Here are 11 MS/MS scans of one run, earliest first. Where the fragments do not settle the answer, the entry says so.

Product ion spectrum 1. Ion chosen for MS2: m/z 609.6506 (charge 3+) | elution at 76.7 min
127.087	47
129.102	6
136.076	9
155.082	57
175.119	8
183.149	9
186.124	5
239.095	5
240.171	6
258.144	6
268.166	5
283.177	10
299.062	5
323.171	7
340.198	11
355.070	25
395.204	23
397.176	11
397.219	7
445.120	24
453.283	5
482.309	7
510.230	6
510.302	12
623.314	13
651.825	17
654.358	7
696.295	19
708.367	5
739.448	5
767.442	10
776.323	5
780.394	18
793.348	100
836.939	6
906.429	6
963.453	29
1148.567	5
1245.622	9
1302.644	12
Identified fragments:
127.09,a2
136.08,Y immonium
155.08,b2
175.12,y1
240.17,a3
258.14,internal IGS
268.17,b3
283.18,internal PK(+57.02)
340.20,internal GPK(+57.02)
395.20,y3
397.18,y7^2+
397.22,internal GPK(+57.02)G
453.28,internal IGPK(+57.02)
510.23,y4
623.31,y11^2+
651.83,y12^2+
696.30,y6
708.37,y13^2+
776.32,y7-NH3
780.39,y15^2+
793.35,y7
836.94,y16^2+
906.43,y8
963.45,y9
1148.57,y10
1245.62,y11
1302.64,y12
Leading candidate: GPIGSIGPK(+57.02)GIPGEDGYR, 0.90
Mods: carbamidomethylation on K9
Chemical formula: C80H127N23O26
Explained intensity: 78%
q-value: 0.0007

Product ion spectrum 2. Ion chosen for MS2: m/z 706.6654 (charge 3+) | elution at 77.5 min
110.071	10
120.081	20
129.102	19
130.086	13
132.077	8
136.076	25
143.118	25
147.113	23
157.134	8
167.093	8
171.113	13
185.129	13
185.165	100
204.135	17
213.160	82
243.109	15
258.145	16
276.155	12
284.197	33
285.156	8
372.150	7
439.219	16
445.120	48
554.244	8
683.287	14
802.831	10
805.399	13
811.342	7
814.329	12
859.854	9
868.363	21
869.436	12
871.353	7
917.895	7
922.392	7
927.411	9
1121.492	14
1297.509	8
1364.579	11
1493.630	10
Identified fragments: -
Leading candidate: unknown

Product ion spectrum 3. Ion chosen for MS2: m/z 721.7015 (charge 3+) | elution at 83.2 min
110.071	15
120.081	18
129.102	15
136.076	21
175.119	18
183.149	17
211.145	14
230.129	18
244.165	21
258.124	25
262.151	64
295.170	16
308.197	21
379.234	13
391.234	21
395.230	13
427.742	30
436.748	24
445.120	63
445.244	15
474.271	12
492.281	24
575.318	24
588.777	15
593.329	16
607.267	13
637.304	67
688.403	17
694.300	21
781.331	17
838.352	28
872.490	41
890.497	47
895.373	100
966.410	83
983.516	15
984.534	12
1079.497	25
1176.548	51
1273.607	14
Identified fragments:
175.12,y1
183.15,a2
211.15,b2
262.15,y2
308.20,internal PPL
379.23,b4
474.27,b5-H2O
492.28,b5
575.32,internal PAPP(+15.99)PV
588.78,y12^2+
593.33,internal PVTTPP
607.27,y5
637.30,y13^2+
688.40,b7
694.30,y6
781.33,y7
838.35,y8
872.49,b9-H2O
890.50,b9
895.37,y9
966.41,y10
1079.50,y11
1176.55,y12
1273.61,y13
Leading candidate: LPAPP(+15.99)PVTTPPLAGGSSTEDSR, 0.35; else LPAP(+15.99)PPVTTPPLAGGSSTEDSR, 0.25; else LPAPPP(+15.99)VTTPPLAGGSSTEDSR, 0.10
The site of the modification is ambiguous.

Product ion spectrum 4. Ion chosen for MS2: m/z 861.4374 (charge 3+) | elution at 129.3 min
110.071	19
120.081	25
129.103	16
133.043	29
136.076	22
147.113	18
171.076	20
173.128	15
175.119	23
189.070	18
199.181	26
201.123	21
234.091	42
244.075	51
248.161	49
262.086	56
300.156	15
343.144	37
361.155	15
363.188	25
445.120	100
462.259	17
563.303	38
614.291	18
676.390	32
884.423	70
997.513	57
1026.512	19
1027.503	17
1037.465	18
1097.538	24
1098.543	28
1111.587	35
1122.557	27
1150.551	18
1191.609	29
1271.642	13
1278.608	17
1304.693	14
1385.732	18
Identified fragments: -
Leading candidate: unassigned

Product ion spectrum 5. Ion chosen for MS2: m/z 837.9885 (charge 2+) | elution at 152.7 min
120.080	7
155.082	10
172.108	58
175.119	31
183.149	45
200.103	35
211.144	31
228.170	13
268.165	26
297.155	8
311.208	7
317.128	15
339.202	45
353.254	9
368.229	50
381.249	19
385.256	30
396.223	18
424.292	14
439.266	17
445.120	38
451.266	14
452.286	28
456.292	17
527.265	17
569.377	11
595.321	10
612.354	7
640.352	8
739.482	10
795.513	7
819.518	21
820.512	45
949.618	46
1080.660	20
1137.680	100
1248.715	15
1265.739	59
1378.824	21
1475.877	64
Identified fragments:
155.08,internal PG
172.11,a2
175.12,y1
183.15,internal PL-CO
200.10,b2
211.14,internal PL
268.17,internal LPG
297.16,b3
317.13,internal QGM
339.20,internal PLQ
368.23,y3-NH3
381.25,internal LPGL
385.26,y3
396.22,internal PLQG
439.27,y4-NH3
452.29,internal PGLLA
456.29,y4
527.27,internal PLQGM
569.38,y5
595.32,b6
640.35,internal PLQGML
739.48,y7
949.62,y9
1080.66,y10
1137.68,y11
1248.72,y12-NH3
1265.74,y12
1378.82,y13
1475.88,y14
Leading candidate: (+57.02)-AAPLQGMLPGLLAPLR, 0.70

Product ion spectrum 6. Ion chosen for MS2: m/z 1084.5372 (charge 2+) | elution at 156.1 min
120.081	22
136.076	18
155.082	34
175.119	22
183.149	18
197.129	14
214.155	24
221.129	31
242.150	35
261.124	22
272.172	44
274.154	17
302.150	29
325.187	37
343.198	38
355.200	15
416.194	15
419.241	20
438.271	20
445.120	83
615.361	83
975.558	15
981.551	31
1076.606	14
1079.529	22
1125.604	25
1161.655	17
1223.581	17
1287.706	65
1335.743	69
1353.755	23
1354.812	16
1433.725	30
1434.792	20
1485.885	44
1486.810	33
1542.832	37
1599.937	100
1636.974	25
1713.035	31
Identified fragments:
120.08,F immonium
175.12,y1
221.13,a2
272.17,y2
302.15,internal PGF
355.20,internal PLGS
416.19,b5-H2O
419.24,y3
615.36,y5
981.55,y9-H3PO4
1079.53,y9
1125.60,y11-H3PO4
1223.58,y11
1335.74,y13-H3PO4
1433.73,y13
Leading candidate: TFGGAPGFPLGSPLSS(+79.97)PVFPR, 0.75; else TFGGAPGFPLGSPLS(+79.97)SPVFPR, 0.10
The site of the modification is ambiguous.

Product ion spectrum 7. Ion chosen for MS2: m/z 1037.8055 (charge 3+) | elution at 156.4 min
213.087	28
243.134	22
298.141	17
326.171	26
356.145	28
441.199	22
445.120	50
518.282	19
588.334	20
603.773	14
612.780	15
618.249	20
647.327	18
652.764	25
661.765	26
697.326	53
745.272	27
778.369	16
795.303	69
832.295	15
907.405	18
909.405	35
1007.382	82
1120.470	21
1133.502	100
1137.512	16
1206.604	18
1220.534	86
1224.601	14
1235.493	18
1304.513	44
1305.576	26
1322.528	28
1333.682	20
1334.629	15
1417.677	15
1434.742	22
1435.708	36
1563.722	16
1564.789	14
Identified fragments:
213.09,internal DP
243.13,internal LE
326.17,internal PDI
356.15,internal PEE
441.20,internal DPDI
518.28,y4
612.78,b11-H3PO4^2+
618.25,b10^2+
647.33,y5
652.76,b11-H2O^2+
661.77,b11^2+
697.33,b6-H3PO4
745.27,internal PEEMEE
778.37,y6
795.30,b6
907.41,y7
909.41,b8-H3PO4
1007.38,b8
1120.47,b9
1133.50,y9
1137.51,b10-H3PO4
1220.53,y10
1235.49,b10
1304.51,b11-H2O
1322.53,b11
1563.72,y13
Leading candidate: RQVS(+79.97)EDPDIDSLLETLSPEEMEELEK, 0.85
Mods: phosphorylation on S4
Chemical formula: C127H208N31O55PS
Explained intensity: 75%

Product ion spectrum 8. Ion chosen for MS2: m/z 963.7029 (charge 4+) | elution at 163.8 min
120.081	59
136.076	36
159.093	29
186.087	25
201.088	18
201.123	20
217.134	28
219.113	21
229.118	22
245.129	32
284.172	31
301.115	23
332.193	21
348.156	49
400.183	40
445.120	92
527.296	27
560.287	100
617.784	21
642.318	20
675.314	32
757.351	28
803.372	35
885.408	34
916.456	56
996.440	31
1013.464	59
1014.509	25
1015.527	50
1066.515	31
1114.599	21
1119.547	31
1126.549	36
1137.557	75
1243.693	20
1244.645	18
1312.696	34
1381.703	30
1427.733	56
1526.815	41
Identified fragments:
120.08,F immonium
136.08,Y immonium
159.09,W immonium
284.17,y2
301.12,internal NAD
348.16,internal FAE
400.18,internal VNAD
527.30,y5
617.78,b11^2+
642.32,y6
757.35,y7
885.41,y8
996.44,y9-NH3
1013.46,y9
1126.55,y10
Leading candidate: (+57.02)-EGDLSTKYDAPFVFAEVNADVVDWIQQDDGSVHK, 0.20; else EGDLSTK(+57.02)YDAPFVFAEVNADVVDWIQQDDGSVHK, 0.15
The site of the modification is ambiguous.

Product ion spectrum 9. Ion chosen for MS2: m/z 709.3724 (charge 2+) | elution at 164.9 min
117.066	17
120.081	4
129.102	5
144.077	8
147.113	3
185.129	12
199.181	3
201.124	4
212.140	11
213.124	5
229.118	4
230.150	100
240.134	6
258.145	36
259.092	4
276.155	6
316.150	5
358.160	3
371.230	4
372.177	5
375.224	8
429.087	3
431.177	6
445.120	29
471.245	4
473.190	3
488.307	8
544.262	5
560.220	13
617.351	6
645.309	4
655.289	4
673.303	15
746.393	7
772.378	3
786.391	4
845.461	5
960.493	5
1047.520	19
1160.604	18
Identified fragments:
117.07,a1
129.10,y1-H2O
147.11,y1
201.12,internal LS
229.12,internal VE
230.15,a2
240.13,b2-H2O
258.15,b2
259.09,internal EE
276.16,y2
316.15,internal LSD
358.16,internal VEE
371.23,b3
372.18,internal EEL
375.22,y3
431.18,internal SDVE
471.25,internal VEEL
473.19,internal DVEE
488.31,y4
617.35,y5
746.39,y6
845.46,y7
960.49,y8
1047.52,y9
1160.60,y10
Leading candidate: (+57.02)-SLLSDVEELVEK, 0.65

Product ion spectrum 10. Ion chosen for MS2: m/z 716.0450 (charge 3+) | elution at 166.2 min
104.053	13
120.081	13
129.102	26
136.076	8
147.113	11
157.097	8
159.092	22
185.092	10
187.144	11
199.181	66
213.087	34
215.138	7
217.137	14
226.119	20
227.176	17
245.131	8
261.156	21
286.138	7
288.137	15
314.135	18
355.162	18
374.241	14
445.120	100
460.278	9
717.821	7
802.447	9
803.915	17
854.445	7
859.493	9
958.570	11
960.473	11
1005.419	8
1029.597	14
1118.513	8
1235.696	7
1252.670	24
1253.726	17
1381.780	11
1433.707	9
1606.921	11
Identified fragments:
120.08,F immonium
129.10,y1-H2O
147.11,y1
159.09,W immonium
199.18,a2
227.18,b2
261.16,y2
314.14,internal PDT
355.16,internal PQE
374.24,y3
803.92,y13^2+
854.45,y14^2+
960.47,y16^2+
1252.67,y10
Leading candidate: ILPDTPQEPFALWEILNK with a sodium ion in place of a proton (+21.982 Da); the site is not settled, 0.40

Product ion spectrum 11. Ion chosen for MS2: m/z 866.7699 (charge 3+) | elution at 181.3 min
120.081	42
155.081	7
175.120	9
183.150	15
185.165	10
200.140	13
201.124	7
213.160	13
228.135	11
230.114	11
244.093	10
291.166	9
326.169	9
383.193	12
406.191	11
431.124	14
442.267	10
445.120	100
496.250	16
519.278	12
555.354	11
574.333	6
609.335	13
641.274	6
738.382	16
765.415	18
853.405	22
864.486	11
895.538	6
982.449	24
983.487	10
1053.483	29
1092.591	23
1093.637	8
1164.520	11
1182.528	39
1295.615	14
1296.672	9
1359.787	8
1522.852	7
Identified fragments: -
Leading candidate: none found

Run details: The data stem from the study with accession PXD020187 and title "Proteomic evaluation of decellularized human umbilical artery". Species sampled: Homo sapiens. Proteomic characterisation of human umbilical arteries before and after a detergent-based decellularization protocol, to judge preservation of extracellular matrix and cytoskeletal proteins for small diameter vascular grafts. Native (n=5) and decellularized (n=5) arteries were compared by label-free LC-MS/MS. Sample details: material: umbilical artery; treatment: native (not decellularized). Protease: trypsin. The measurements used LTQ as the mass spectrometer and HCD for fragmentation.